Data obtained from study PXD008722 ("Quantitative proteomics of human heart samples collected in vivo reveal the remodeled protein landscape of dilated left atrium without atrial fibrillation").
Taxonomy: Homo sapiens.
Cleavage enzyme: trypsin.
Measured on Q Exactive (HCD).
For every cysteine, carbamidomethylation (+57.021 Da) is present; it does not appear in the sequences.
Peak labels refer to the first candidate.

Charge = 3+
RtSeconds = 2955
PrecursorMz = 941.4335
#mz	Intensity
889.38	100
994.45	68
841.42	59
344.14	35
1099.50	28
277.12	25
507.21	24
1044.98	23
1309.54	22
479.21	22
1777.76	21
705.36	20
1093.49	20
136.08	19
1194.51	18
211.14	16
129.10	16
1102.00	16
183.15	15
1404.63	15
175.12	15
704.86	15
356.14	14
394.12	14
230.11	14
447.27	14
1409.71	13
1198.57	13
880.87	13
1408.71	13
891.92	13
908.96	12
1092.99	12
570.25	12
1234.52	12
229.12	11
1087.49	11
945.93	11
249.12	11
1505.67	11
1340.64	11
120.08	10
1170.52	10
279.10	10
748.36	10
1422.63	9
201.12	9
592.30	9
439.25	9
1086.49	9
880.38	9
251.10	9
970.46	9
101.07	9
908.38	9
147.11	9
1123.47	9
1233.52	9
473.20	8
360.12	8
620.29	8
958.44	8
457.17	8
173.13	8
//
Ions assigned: 136.08 -> immonium Y; 175.12 -> y1; 183.15 -> int(PL-CO); 201.12 -> a2; 211.14 -> int(PL); 229.12 -> b2; 251.10 -> int(DY-CO); 279.10 -> int(DY); 344.14 -> b3; 356.14 -> int(PEE); 394.12 -> int(DDY); 447.27 -> y4; 479.21 -> a4; 507.21 -> b4; 592.30 -> a5; 620.29 -> b5; 748.36 -> y7; 880.38 -> y16-H2O++; 880.87 -> y16-NH3++; 889.38 -> y16++; 908.38 -> y8; 945.93 -> y17++; 994.45 -> y18++; 1044.98 -> y19++; 1092.99 -> y20-H2O++; 1093.49 -> y20-NH3++; 1102.00 -> y20++; 1194.51 -> y11; 1309.54 -> y12; 1422.63 -> y13; 1777.76 -> y16
Proposed peptide: LDDYLNTPLPEEIDANTCGEDKGSR - 99%
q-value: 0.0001
Observed mass: 2821.279 Da
Residues whose order the peaks leave open: L1-D2, P10-E12, A15-T17, G19-D21, K22-S24